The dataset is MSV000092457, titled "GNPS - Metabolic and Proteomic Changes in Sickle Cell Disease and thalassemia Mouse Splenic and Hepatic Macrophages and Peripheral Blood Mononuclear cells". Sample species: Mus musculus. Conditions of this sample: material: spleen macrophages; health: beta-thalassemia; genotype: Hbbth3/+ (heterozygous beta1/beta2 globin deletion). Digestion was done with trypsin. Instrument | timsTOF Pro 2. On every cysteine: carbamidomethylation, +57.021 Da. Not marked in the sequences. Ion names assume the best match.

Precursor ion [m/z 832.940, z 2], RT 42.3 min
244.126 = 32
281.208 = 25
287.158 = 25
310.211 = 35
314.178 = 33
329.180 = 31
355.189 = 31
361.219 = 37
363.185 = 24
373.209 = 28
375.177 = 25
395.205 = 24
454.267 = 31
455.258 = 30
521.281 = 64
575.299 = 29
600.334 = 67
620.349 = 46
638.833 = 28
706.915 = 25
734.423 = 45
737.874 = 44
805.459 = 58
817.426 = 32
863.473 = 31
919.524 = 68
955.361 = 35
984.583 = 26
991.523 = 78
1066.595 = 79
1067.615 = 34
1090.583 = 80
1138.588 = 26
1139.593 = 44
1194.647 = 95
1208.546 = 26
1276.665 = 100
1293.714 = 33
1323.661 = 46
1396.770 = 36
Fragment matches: {"b5": 575.299, "y5-17": 620.349, "y11^2+": 638.833, "y6": 734.423, "y7": 805.459, "y10": 1090.583, "y11": 1276.665}
Best hit: AFAVWGEVAPLTFTR [90%]
Formula: C80H117N19O20; Calculated monoisotopic mass: 1663.8722 Da; Matched intensity: 23%; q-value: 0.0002; Protein match: Matrix metalloproteinase-9 (Mmp9, P41245); Residues: 144-158; Organism: Mus musculus; Stretches of unproven order: A1-V4, G6-V8, P10-R15
Apparently also in the isolation window: SALTVQFVQGIFVEK, 2+, precursor 833.46. Ions: b4 373.209, b6 600.334, y8 919.524, y9 1066.595, y10 1194.647, y11 1293.714